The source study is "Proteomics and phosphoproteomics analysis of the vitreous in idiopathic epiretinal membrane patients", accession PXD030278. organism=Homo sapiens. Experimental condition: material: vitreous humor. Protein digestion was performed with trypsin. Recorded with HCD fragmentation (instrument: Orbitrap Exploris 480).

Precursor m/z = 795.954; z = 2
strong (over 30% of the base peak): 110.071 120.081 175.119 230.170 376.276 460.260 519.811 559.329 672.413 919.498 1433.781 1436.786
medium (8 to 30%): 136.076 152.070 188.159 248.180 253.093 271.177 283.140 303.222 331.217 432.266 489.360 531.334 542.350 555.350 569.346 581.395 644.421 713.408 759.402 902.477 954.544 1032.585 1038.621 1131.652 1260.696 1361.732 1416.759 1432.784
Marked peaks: -
Candidates: no reliable match